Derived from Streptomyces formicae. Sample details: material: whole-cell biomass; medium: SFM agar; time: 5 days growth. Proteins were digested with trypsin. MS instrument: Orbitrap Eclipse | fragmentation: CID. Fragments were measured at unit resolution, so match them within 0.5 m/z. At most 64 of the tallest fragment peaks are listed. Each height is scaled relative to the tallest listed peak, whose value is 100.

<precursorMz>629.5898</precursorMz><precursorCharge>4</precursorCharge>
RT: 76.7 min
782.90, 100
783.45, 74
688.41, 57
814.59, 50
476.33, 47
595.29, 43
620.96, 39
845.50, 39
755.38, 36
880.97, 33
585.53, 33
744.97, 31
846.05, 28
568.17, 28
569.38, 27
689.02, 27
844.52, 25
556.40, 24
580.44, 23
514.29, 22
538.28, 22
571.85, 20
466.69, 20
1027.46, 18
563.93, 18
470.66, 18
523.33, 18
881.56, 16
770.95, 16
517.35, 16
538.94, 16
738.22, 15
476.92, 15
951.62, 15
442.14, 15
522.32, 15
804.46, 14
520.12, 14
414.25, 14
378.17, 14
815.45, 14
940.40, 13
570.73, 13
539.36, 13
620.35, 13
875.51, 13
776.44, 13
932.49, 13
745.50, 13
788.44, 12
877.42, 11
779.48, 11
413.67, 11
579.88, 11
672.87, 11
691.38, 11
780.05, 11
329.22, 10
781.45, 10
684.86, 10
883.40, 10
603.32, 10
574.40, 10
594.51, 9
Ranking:
1) [TMTpro]-LVPSIHPVLDISGGAC[Carbamidomethyl]GPHER	very high, 99%
Modified residues: a TMTpro tag on the N-terminus and carbamidomethylation on C16
Elemental formula: C104[13C]7H180N30[15N]2O32S
Monoisotopic mass: 2514.3338 Da
Precursor mass error: -1.5 ppm
Intensity explained: 44%
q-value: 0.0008
Taxon: Streptomyces formicae
Neutral mass: 2514.330 Da
Specificity: one end was not made by the enzyme
Marked peaks: b(6)²⁺ 476.33 | y(10)²⁺ 514.29 | b(2) 517.35 | y(4) 538.28 | y(11)²⁺ 570.73 | b(8)²⁺ 574.40 | y(5) 595.29 | y(13)²⁺ 684.86 | b(10)²⁺ 688.41 | b(11)²⁺ 744.97 | y(6) 755.38 | y(15)²⁺ 782.90 | b(12)²⁺ 788.44 | b(5) 814.59 | b(5) M+1 815.45 | b(14)²⁺ 845.50 | b(15)²⁺ 880.97 | y(8) 883.40 | y(9) 940.40 | b(6) or y(18)²⁺ 951.62 | y(10) 1027.46